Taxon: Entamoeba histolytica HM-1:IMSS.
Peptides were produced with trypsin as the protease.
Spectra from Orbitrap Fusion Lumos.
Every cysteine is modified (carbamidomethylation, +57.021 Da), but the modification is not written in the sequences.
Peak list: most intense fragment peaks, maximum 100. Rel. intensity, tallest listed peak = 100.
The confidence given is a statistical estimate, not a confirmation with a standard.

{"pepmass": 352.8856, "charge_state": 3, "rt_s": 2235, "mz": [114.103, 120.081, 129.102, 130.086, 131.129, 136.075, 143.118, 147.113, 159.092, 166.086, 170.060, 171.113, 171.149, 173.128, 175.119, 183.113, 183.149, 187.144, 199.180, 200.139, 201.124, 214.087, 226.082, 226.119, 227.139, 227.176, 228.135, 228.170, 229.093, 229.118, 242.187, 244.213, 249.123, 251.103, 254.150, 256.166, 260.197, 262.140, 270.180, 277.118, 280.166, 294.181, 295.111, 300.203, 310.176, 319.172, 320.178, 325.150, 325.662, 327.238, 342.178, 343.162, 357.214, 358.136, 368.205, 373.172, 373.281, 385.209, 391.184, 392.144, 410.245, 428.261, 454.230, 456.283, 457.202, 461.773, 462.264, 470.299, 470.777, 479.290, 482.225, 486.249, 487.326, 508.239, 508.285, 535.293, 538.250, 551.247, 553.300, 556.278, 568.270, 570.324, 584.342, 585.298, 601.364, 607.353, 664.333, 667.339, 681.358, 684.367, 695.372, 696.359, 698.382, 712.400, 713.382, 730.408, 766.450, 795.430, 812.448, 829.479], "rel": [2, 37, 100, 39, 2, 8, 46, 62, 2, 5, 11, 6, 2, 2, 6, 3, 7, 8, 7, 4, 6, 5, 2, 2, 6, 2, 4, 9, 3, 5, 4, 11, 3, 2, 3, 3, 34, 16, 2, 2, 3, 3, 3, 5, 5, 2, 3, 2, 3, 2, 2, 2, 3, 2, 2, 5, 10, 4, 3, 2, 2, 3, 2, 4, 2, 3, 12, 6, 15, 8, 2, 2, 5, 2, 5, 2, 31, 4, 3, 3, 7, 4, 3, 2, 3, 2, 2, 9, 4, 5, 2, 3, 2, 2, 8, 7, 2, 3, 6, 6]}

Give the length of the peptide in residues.
It has 9 residues.

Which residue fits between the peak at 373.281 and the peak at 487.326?
Gap: 114.045 | Match: asparagine (N) | Residue mass: 114.043

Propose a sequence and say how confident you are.
- VKVENNLLK, 0.99

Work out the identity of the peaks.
[(147.113, "y1"), (260.197, "y2"), (373.281, "y3"), (187.144, "y3++"), (487.326, "y4"), (601.364, "y5"), (730.408, "y6"), (829.479, "y7"), (479.290, "y8++"), (228.170, "b2"), (327.238, "b3"), (456.283, "b4"), (570.324, "b5"), (684.367, "b6"), (129.102, "y1-H2O"), (130.086, "y1-NH3"), (242.187, "y2-H2O"), (470.299, "y4-NH3"), (584.342, "y5-NH3"), (712.400, "y6-H2O"), (713.382, "y6-NH3"), (812.448, "y7-NH3"), (470.777, "y8-NH3++"), (553.300, "b5-NH3"), (667.339, "b6-NH3"), (325.150, "internal-VEN-H2O"), (342.178, "internal-NNL"), (343.162, "internal-VEN"), (357.214, "internal-KVE"), (358.136, "internal-ENN"), (457.202, "internal-VENN")]

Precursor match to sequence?
By calculation the m/z is 352.8852, which means an error of +1.0 ppm.

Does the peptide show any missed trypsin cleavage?
The number of missed sites is 1: after K2.

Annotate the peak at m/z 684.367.
m/z 684.367 corresponds to b6, i.e. the first 6 residues (VKVENN), charge 1+.